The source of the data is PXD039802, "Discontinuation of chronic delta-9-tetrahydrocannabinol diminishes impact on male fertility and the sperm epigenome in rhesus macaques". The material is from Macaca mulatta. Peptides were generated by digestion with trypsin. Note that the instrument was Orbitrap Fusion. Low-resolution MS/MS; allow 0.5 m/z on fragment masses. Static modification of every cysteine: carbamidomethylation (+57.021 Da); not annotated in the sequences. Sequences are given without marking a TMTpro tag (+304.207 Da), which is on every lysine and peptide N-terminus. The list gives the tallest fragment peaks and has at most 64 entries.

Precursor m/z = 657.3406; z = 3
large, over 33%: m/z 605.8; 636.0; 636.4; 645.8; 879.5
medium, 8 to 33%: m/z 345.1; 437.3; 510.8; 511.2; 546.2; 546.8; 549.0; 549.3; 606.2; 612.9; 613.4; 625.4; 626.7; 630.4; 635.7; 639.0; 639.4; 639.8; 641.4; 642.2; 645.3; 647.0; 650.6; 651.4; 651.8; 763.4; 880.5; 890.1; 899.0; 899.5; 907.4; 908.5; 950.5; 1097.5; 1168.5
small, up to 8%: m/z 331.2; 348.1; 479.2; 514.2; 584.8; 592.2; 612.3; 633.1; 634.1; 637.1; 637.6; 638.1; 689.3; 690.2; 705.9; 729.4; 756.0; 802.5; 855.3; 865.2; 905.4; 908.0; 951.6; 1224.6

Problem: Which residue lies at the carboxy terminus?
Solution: Arginine [R].

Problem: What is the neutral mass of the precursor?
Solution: Result 1969.000 Da; calc: (m/z − 1.00728) × 3.

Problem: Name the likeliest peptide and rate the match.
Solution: SCHLAM[+15.9949]APNHAVVSR [very strong]

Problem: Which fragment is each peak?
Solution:
  345.1 b3++
  437.3 b5++
  510.8 b6++
  514.2 y5-NH3
  546.2 b7++
  549.3 y10++
  584.8 y11++
  641.4 y12++
  689.3 b3
  756.0 b11++
  802.5 b4
  879.5 y8
  880.5 y8 isotope
  950.5 y9
  951.6 y9 isotope
  1097.5 y10
  1168.5 y11

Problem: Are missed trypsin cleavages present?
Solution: None.

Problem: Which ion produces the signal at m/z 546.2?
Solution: Ion: b7++. m/z: 546.2. Corresponds to the first 7 residues (SCHLAMA), charge 2+.